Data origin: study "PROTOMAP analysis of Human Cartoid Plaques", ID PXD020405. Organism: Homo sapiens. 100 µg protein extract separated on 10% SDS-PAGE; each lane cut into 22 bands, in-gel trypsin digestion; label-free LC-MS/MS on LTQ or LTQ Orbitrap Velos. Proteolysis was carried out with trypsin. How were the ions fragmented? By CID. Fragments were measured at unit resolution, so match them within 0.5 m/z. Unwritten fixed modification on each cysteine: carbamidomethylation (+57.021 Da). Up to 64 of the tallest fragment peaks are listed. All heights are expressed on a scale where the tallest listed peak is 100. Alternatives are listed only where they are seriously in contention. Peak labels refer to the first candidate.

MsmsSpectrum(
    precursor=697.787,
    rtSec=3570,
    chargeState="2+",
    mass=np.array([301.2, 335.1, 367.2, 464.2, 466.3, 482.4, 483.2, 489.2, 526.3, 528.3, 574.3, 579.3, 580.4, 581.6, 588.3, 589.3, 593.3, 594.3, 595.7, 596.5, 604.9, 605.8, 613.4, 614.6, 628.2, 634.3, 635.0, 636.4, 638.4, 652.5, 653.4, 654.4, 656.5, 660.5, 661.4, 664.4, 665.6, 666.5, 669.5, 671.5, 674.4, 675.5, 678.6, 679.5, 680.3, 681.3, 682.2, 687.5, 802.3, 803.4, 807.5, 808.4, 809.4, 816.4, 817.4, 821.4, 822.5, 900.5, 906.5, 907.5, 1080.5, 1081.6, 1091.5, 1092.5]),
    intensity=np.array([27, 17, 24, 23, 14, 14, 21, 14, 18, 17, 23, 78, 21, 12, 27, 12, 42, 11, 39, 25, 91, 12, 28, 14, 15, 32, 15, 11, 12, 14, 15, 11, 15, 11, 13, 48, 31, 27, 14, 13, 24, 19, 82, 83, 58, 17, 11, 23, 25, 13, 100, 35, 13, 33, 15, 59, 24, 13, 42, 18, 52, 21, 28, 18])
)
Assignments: none made
Call: no confident match
Neutral mass: 1393.559 Da